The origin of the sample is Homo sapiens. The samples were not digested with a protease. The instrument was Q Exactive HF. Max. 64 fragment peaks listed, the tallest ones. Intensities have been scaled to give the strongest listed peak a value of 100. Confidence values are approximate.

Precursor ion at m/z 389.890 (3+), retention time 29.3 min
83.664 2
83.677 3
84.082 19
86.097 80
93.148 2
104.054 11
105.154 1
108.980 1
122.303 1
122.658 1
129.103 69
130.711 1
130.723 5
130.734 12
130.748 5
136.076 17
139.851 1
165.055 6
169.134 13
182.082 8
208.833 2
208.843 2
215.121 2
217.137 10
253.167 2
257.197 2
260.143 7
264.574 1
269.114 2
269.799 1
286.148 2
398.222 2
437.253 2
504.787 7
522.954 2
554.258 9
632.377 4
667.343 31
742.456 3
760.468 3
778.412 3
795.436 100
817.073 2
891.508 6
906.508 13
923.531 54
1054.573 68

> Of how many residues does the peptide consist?
9 residues in total.

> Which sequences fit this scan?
{"IMKKIRESY": "99%"}

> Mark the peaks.
84.082 imm. K-NH3; 86.097 imm. L/I; 104.054 imm. M; 136.076 imm. Y; 182.082 y1; 217.137 a2; 257.197 internal KK; 260.143 internal MK; 269.114 y2; 398.222 y6^2; 554.258 y4; 667.343 y5; 778.412 y6-NH3; 795.436 y6; 906.508 y7-NH3; 923.531 y7; 1054.573 y8

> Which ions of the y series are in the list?
y1, y2, y4, y5, y6, y7 and y8.